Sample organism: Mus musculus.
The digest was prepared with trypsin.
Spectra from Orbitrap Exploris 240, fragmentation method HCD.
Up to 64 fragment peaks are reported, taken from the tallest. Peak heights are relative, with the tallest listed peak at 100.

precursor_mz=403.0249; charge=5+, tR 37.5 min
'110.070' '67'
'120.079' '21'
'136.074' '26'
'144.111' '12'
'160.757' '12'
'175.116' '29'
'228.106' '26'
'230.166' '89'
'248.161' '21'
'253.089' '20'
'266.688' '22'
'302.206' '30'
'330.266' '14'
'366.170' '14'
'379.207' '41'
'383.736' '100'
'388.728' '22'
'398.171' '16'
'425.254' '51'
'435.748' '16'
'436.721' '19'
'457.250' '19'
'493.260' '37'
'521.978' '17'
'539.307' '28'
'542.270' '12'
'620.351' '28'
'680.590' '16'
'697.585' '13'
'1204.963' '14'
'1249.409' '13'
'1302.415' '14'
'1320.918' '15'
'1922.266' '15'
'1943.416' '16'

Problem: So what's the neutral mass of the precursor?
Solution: The m/z less the proton mass (1.00728), all multiplied by 5, is 2010.088 Da.

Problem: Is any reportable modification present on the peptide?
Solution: Yes. Present: a TMT 6/10/11-plex tag on K4, oxidation on M8 and a TMT 6/10/11-plex tag on K11.

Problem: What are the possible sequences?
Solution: LDHK[TMT6plex]FDLM[Oxidation]YAK[TMT6plex]R (99%)

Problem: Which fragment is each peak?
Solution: 383.736 is y4 2+, 230.166 is tag ion, 110.070 is Imm-H, 425.254 is y5-CH4SO 2+, 493.260 is b6 2+, 302.206 is y3 2+, 175.116 is y1, 620.351 is int K[TMT6plex]FD, 136.074 is Imm-Y, 266.688 is y2 2+, 120.079 is Imm-F, 457.250 is y5 2+, 435.748 is b5 2+, 366.170 is b3

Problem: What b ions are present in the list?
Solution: b3, b5 and b6.

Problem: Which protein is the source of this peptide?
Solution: Tubulin alpha-1A chain (Tuba1a, P68369), residues 391 to 402 (other genes whose proteins hold it: 6).

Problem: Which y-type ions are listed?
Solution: y1, y2, y3, y4 and y5.

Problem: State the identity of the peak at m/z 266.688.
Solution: The annotation at m/z 266.688 is y2 2+, which stands for the last 2 residues (KR), charge 2+.